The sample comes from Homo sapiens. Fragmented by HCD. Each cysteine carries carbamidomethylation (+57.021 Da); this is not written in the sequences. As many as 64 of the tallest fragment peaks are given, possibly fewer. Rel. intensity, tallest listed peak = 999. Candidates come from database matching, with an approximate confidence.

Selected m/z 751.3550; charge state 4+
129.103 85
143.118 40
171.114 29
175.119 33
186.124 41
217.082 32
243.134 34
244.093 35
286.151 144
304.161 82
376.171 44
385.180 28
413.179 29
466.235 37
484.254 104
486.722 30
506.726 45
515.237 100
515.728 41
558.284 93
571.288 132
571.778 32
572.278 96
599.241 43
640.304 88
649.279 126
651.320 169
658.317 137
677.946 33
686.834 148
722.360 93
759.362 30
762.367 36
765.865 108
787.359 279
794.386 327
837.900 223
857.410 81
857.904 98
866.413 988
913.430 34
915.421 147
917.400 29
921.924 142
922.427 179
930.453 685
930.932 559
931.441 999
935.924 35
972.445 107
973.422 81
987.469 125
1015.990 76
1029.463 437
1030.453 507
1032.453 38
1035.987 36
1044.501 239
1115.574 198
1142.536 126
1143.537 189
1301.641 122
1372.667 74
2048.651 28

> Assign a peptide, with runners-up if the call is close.
REPTSSEQGGLEGSGSAAGEGKPALSEEER [almost certain, 99%]

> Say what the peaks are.
y_19++ isotope 931.441
y_18++ 866.413
y_8 930.453
y_19++ 930.932
b_10 1029.463
y_16++ 794.386
b_7 787.359
y_22++ 1044.501
y_17++ 837.900
y_10 1115.574
y_19-NH3++ 922.427
y_12++ 651.320
y_13++ 686.834
b_8 915.421
b_2 286.151
y_19-H2O++ 921.924
b_6 658.317
b_5 571.288
b_11 1142.536
y_5 649.279
y_20++ 987.469
y_12 1301.641
y_15++ 765.865
b_9 972.445
b_4 484.254
b_10++ 515.237
y_18-NH3++ 857.904
y_10++ 558.284
y_14++ 722.360
b_6-H2O 640.304
y_2 304.161
b_27+++ 857.410
y_21++ 1015.990
y_13 1372.667
b_10-NH3++ 506.726
int(GK) 186.124
int(GL-CO) 143.118
b_4-H2O 466.235
y_6 762.367
y_22-NH3++ 1035.987
int(GEG) 244.093
b_20-NH3++ 935.924
int(LE) 243.134
y_8-NH3 913.430
y_1 175.119
b_11++ 571.778
int(SE) 217.082
a_7 759.362
b_9++ 486.722
int(GL) 171.114
b_7-H2O++ 385.180